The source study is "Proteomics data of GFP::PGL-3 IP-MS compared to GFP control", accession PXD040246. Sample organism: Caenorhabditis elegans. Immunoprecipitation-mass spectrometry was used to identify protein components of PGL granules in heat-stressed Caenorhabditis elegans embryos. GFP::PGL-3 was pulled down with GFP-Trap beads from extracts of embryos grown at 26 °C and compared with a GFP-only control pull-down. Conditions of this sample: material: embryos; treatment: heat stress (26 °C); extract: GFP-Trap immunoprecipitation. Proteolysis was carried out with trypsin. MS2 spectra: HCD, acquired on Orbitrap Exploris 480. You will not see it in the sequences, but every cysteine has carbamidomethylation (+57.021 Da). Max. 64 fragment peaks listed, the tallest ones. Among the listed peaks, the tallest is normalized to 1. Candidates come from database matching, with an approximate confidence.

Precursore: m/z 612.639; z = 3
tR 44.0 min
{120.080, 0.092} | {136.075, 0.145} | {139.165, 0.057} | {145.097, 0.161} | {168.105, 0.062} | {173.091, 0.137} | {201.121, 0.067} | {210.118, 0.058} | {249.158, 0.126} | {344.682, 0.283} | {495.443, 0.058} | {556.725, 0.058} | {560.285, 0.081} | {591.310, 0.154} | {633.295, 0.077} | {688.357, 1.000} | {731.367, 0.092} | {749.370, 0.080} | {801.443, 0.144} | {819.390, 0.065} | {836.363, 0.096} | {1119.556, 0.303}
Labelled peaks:
mz,ion
591.310,y5
688.357,y6
344.682,y6^2
801.443,y7
836.363,b7
249.158,a2
201.121,int. LS
136.075,imm. Y
Ranked matches:
- IYSEDIDAQLPSELSR, 0.90
Modified residues: none | Theoretical neutral mass: 1834.8949 Da | Explained intensity: 59% | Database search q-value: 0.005 | Source protein: Structural maintenance of chromosomes protein 5 (smc-5, Q18237) | Observed mass: 1834.895 Da